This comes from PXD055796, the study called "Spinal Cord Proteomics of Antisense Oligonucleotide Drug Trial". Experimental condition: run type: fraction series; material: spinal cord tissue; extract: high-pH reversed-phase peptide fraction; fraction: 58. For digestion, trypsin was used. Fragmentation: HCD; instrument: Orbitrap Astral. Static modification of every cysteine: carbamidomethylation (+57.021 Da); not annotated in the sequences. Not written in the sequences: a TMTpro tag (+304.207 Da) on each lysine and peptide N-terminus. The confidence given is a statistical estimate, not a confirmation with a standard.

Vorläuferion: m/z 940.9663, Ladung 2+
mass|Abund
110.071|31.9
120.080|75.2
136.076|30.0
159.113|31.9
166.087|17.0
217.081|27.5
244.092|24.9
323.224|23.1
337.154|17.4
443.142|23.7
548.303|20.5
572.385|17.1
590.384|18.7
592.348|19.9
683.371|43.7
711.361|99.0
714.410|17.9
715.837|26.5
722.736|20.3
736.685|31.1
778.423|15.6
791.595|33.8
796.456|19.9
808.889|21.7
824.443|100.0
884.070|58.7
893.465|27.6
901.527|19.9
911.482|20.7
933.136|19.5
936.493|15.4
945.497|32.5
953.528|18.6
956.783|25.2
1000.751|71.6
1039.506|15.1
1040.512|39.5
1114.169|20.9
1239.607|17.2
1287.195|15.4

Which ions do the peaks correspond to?
166.087: y1 +F | 548.303: b2 +EN | 711.361: b3 +Y | 824.443: b4 +L | 911.482: b5 +S | 1040.512: b6 +E | 893.465: b5-H2O | 683.371: a3 | 796.456: a4 | 120.080: imm F | 136.076: imm Y

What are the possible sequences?
ENYLSEQDFVSVF, very high, 99%

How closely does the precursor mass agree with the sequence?
Referenced to the computed m/z of 940.9655, the error is +0.8 ppm.

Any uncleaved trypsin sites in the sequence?
No.